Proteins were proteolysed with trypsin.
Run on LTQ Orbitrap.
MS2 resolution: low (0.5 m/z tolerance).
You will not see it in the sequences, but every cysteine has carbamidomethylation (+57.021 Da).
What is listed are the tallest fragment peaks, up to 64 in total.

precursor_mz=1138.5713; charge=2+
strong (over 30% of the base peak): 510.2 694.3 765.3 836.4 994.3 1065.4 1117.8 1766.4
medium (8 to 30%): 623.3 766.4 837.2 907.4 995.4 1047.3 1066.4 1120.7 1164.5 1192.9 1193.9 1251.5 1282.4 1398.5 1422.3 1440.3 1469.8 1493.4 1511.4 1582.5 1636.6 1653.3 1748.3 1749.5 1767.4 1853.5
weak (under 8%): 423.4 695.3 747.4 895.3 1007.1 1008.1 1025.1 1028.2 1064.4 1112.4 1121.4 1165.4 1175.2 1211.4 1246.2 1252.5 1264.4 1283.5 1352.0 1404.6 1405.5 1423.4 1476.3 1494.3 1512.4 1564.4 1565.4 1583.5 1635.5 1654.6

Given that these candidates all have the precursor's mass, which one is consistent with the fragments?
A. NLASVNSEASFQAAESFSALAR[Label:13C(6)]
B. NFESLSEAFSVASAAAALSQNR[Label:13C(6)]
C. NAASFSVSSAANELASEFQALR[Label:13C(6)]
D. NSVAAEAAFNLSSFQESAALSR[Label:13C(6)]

Candidate B, NFESLSEAFSVASAAAALSQNR[Label:13C(6)].

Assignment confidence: high, 99%
What each peak is: 510.2 is y4; 623.3 is y5; 694.3 is y6; 695.3 is y6 iso1; 765.3 is y7; 766.4 is y7 iso1; 836.4 is y8; 837.2 is y8 iso1; 907.4 is y9; 994.3 is y10; 995.4 is y10 iso1; 1007.1 is b9-H2O; 1047.3 is y11-H2O; 1065.4 is y11; 1066.4 is y11 iso1; 1112.4 is b10; 1164.5 is y12; 1165.4 is y12 iso1; 1211.4 is b11; 1251.5 is y13; 1252.5 is y13 iso1; 1264.4 is b12-H2O; 1282.4 is b12; 1283.5 is b12 iso1; 1398.5 is y14; 1422.3 is b14-H2O; 1440.3 is b14; 1469.8 is y15; 1493.4 is b15-H2O; 1494.3 is b15-H2O iso1; 1511.4 is b15; 1512.4 is b15 iso1; 1564.4 is b16-H2O; 1565.4 is b16-H2O iso1; 1582.5 is b16; 1583.5 is b16 iso1; 1635.5 is b17-H2O; 1636.6 is b17-NH3; 1766.4 is b18; 1767.4 is b18 iso1; 1853.5 is b19